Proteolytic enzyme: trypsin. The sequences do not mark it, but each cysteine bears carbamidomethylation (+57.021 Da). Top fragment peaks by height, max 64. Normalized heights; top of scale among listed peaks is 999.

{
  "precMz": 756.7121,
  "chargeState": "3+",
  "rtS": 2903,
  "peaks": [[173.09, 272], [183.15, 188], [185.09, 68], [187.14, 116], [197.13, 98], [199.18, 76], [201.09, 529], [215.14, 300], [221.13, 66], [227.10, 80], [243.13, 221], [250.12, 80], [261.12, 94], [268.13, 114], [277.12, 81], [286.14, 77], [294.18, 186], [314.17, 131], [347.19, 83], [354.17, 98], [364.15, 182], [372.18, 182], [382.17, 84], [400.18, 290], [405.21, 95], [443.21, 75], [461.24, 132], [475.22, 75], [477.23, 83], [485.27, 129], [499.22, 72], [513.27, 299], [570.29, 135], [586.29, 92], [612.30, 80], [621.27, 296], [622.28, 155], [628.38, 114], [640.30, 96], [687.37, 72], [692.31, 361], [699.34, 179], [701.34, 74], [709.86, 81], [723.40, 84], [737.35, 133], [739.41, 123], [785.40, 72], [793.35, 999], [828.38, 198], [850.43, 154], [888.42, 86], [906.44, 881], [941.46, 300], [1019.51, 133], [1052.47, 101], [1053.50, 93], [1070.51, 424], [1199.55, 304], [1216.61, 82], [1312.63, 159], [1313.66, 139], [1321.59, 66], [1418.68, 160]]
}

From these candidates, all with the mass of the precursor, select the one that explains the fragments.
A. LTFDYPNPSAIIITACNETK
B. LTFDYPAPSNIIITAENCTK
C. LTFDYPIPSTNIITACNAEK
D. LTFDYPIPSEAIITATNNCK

Option C: LTFDYPIPSTNIITACNAEK.

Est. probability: 0.99
Assignments: TA internal at 173.09; PS internal at 185.09; a2 at 187.14; b2-H2O at 197.13; AE internal at 201.09; b2 at 215.14; YP internal at 261.12; PST-H2O internal at 268.13; PST internal at 286.14; y3 at 347.19; TFD internal at 364.15; PSTN internal at 400.18; y4 at 461.24; b4 at 477.23; PSTNI internal at 513.27; a5 at 612.30; y5 at 621.27; b5-H2O at 622.28; b5 at 640.30; y6 at 692.31; y13-NH3++ at 701.34; y13++ at 709.86; b6 at 737.35; y7 at 793.35; b7 at 850.43; y8-H2O at 888.42; y8 at 906.44; y9 at 1019.51; y11-H2O at 1216.61; y13 at 1418.68